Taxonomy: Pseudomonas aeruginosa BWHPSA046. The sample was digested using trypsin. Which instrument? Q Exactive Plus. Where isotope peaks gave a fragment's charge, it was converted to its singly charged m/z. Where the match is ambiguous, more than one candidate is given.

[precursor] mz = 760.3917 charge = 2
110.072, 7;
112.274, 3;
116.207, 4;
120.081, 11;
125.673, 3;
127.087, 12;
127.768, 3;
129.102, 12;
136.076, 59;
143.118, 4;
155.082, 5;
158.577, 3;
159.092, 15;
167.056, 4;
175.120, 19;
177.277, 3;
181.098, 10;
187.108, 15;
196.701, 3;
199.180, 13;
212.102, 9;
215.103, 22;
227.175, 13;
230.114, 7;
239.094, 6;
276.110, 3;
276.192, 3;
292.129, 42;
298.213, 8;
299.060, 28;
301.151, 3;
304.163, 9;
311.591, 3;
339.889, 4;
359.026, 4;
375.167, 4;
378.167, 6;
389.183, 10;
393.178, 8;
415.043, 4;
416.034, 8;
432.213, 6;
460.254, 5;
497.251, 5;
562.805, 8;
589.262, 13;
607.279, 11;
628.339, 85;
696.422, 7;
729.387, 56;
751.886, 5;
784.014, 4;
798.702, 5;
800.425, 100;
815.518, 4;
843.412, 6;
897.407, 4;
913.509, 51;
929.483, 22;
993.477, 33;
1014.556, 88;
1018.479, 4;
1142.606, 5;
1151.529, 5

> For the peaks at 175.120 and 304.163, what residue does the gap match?
The interval measures 129.043 and matches glutamate (E), residue mass 129.043.

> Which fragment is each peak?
{"y1": 175.120, "y2": 304.163, "y4": 460.254, "y6": 628.339, "y7": 729.387, "y8": 800.425, "y9": 913.509, "y10": 1014.556, "y11": 1142.606, "b2": 215.103, "b3": 378.167, "b5": 607.279, "y11-H2O²⁺": 562.805, "b5-H2O": 589.262, "a2": 187.108, "precursor-NH3²⁺": 751.886, "internal-QT-H2O": 212.102, "internal-QT": 230.114, "internal-YQ": 292.129, "internal-YQT-H2O": 375.167, "internal-YQT": 393.178, "imm Y": 136.076}

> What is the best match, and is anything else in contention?
- DVYQTLATPAGVER, probability 0.99

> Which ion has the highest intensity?
m/z 800.425 is labelled y8, which refers to the last 8 residues (ATPAGVER), charge 1+.